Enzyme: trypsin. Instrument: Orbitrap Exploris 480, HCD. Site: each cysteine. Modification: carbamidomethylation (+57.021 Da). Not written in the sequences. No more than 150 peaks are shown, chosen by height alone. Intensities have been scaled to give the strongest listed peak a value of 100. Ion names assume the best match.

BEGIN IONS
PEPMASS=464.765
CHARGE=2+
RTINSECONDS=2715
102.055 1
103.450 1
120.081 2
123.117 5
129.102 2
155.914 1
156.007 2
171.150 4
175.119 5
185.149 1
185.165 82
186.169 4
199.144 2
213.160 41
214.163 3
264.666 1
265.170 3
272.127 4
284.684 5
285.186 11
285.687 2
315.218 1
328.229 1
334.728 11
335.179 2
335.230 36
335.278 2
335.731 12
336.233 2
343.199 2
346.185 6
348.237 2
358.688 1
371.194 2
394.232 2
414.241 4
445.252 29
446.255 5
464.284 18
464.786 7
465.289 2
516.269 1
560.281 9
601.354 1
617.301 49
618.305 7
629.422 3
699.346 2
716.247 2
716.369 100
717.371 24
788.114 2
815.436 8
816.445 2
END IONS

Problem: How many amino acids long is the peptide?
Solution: Peptide length = 9 residues.

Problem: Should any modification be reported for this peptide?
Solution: No modifications to list.

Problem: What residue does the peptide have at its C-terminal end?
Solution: Arginine, i.e. R.

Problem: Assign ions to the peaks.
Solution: 175.119 (y1 +R), 346.185 (y3 +GN), 445.252 (y4 +V), 560.281 (y5 +D), 617.301 (y6 +G), 716.369 (y7 +V), 358.688 (y7(2+)), 815.436 (y8 +V), 213.160 (b2 +LV), 272.127 (y5-NH3(2+)), 699.346 (y7-NH3), 185.165 (a2), 171.150 (int(VV-CO)), 199.144 (int(VV)), 371.194 (int(VVGD)), 186.169 (a2 M+1), 214.163 (b2 M+1), 446.255 (y4 M+1), 618.305 (y6 M+1), 717.371 (y7 M+1), 816.445 (y8 M+1)

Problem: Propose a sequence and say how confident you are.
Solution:
#1 LVVGDVGNR (near certain)

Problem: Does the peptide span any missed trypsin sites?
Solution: No missed sites.

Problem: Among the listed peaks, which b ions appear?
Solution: b2.